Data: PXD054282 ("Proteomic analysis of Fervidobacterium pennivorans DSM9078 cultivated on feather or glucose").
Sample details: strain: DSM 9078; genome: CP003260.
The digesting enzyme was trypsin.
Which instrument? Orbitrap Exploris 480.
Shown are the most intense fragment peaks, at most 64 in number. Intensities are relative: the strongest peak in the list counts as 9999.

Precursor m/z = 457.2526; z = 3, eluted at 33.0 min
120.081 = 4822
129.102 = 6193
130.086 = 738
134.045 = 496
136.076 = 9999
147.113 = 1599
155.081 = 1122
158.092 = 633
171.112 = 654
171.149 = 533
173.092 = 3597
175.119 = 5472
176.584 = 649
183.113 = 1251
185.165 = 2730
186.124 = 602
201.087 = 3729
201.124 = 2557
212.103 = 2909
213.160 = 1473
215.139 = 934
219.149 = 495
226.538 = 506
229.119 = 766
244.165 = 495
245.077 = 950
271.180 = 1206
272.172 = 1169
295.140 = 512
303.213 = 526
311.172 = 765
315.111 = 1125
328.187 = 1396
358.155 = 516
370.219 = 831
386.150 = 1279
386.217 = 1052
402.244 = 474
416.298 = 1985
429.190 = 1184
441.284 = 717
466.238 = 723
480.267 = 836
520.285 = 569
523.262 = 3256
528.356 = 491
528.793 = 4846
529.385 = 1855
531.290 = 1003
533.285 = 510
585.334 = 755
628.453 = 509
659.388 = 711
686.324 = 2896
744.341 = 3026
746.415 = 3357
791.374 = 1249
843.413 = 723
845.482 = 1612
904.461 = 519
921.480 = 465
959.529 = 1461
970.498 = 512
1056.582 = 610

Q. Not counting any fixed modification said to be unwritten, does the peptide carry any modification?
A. No, nothing to report.

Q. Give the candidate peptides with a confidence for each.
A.
* AEIPNVSKENLR 0.99

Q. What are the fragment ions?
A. 158.09 -> y1-NH3, 173.09 -> a2, 175.12 -> y1, 201.09 -> b2, 271.18 -> y2-NH3, 311.17 -> internal-PNV, 402.24 -> y3, 480.27 -> y8²⁺, 520.29 -> y9-NH3²⁺, 528.79 -> y9²⁺, 531.29 -> y4, 585.33 -> y10²⁺, 659.39 -> y5, 746.42 -> y6, 845.48 -> y7, 959.53 -> y8, 1056.58 -> y9

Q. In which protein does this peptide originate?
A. DNA-directed RNA polymerase subunit beta (rpoB, H9UF09), residues 819 to 830.

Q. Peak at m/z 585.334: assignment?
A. The peak at m/z 585.334 comes from y10²⁺, that is, the last 10 residues (IPNVSKENLR), charge 2+.

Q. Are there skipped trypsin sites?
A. 1, after K8.